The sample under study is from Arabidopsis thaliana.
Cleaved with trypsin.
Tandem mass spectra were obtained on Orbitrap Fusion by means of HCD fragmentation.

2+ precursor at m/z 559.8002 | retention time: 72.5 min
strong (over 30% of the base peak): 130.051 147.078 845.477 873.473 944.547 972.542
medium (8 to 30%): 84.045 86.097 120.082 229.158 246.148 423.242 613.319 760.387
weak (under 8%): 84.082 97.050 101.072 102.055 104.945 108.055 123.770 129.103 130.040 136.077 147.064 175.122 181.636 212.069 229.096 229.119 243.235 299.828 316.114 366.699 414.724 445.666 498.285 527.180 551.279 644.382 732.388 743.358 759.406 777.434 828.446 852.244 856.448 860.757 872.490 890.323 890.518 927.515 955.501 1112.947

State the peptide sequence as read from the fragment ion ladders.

Precursor (2+) at m/z 559.8002: neutral mass 1117.586 Da.

From a start of water plus a proton (19.018), the y ions read from the C-terminal end:
y1 147.078: +128.060 = Q
y2 246.148: +99.070 = V
y 777.434: +531.286 = a gap that this step does not resolve
y 890.518: +113.084 = L/I
How far from the last y ion to MH+? 228.08 = a mass that would fit M + P, or N + N

b series (read from the N-terminus; start 1.007, a proton):
b2 229.096: +228.089 = a mass that would fit M + P, or N + N
b4 498.285: +269.189 = a mass that would fit L/I + R
b5 613.319: +115.034 = D
b6 760.387: +147.068 = F
b7 873.473: +113.086 = L/I
b8 972.542: +99.069 = V
Between the last b ion and the whole peptide (MH+ - H2O): 128.04 = Q

b 498.285 plus y 777.434 differs from the neutral mass plus two protons by 156.12 = R

The steps fix [gap 228.089]LRDFLVQ, where a mass stands for residues that they leave open. L = Leu or Ile.

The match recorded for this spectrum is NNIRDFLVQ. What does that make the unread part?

228.089 Da is NN, whose residues add up to 228.086.
Its calculated mass is 1117.588 Da, and the precursor gives 1117.586.

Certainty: confident, 99%
Fragment matches:
mz,ion
84.045,Q-NH3 immonium
86.097,L/I immonium
101.072,Q immonium
120.082,F immonium
130.051,y1-NH3
147.078,y1
212.069,b2-NH3
229.096,b2
229.119,y2-NH3
246.148,y2
498.285,b4
613.319,b5
732.388,a6
743.358,b6-NH3
760.387,b6
777.434,y6
845.477,a7
856.448,b7-NH3
873.473,b7
890.518,y7
944.547,a8
955.501,b8-NH3
972.542,b8